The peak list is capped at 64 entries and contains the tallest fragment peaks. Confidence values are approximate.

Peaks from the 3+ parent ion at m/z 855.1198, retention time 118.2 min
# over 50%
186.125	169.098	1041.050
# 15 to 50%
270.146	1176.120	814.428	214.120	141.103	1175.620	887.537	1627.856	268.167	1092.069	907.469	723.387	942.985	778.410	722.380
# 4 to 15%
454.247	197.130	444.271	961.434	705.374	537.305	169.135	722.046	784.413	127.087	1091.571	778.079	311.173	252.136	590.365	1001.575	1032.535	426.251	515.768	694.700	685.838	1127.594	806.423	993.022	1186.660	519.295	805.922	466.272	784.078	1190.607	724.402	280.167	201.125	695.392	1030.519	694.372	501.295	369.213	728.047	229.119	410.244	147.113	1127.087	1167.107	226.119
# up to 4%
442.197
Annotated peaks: 147.113: y1 +K, 590.365: y5, 887.537: y8 +PSL, 444.271: y8^2, 1001.575: y9 +N, 501.295: y9^2, 1186.660: y11 +GQ, 722.380: y13^2 +QE, 1627.856: y15 +PS, 814.428: y15^2, 907.469: y16^2 +W, 942.985: y17^2 +A, 1041.050: y19^2 +PV, 1091.571: y20^2 +T, 1127.087: y21^2 +A, 1175.620: y22^2 +P, 784.078: y22^3, 214.120: b2 +NV, 311.173: b3 +P, 805.922: y15-17^2, 1032.535: y19-17^2, 1167.107: y22-17^2, 186.125: a2, 141.103: int. PA-28, 169.098: int. PA, 169.135: int. VP-28, 197.130: int. VP, 201.125: int. SL, 252.136: int. PAT-18, 268.167: int. VPA, 270.146: int. PAT, 369.213: int. VPAT, 442.197: int. PSQE, 454.247: int. PVAW, 466.272: int. PATPV, 537.305: int. PATPVA, 784.413: y22^3 isotope, 806.423: y15-17^2 isotope, 1092.069: y20^2 isotope, 1127.594: y21^2 isotope, 1176.120: y22^2 isotope
Peptide candidates:
1) NVPATPVAWPSQEGQNPSLSSIRK - 99%
Molecular formula: C112H179N33O36
Monoisotopic mass: 2562.3190 Da
Intensity explained: 81%
Protein: Carbamoyl-phosphate synthase [ammonia], mitochondrial (CPS1, P31327)
Position in protein: 1402-1425
Organism: Homo sapiens
Measured neutral mass: 2562.338 Da
Order not shown by the fragments: N1-V2, P6-V7, P10-S11, Q12-E13, G14-Q15, P17-L19, S20-R23

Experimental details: The specimen is from Homo sapiens. The sample: method: Q Exactive, LC-MS/MS. Precursor fragmentation: HCD.